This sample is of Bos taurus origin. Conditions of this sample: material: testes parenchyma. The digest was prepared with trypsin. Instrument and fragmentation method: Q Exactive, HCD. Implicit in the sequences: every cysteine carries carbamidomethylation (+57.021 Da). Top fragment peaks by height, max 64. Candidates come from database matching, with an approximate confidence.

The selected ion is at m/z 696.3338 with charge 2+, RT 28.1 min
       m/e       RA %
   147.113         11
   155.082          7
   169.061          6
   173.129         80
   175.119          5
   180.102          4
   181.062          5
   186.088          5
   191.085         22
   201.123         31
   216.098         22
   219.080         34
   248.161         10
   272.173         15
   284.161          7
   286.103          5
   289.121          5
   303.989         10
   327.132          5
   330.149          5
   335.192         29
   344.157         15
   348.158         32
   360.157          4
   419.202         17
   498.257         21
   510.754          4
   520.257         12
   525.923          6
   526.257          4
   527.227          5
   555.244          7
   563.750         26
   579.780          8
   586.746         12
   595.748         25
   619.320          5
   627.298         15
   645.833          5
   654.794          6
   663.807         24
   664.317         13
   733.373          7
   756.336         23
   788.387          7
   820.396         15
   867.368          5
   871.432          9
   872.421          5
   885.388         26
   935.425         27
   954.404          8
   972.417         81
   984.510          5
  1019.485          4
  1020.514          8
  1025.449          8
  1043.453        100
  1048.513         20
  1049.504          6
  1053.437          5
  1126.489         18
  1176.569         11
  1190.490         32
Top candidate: SQQLDSNVTM[Oxidation]PR (99%)
Modifications: oxidation on M10 | Chemical formula: C55H94N18O22S | Theoretical neutral mass: 1390.6511 Da | Share of listed intensity explained: 20% | Backbone bonds with an ion: 10 of 11 | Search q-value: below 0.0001 | Protein: Gem-associated protein 2 (GEMIN2, A0AAA9TA05) | Location: 115-126 | Organism: Bos taurus
Peak assignments: y_8 at 935.425, b_2 at 216.098, y_9 at 1048.513, y_3 at 419.202, y_2 at 272.173, y_7 at 820.396, b_3 at 344.157, y_4 at 520.257, y_10 at 1176.569, y_8-CH4SO at 871.432, y_10-H2O++ at 579.780, y_6 at 733.373, b_5-NH3 at 555.244, b_3-NH3 at 327.132, y_1 at 175.119, y_9-CH4SO at 984.510, b_8 at 872.421, y_5 at 619.320
Likely interfering peptide: SLM[Oxidation]ASEEEYSTK (2+, m/z 695.81): y_1 at 147.113, b_2 at 201.123, y_2 at 248.161, y_3 at 335.192, b_3 at 348.158, y_4 at 498.257, y_5 at 627.298, y_7 at 885.388, y_8 at 972.417, y_9 at 1043.453, y_10 at 1190.490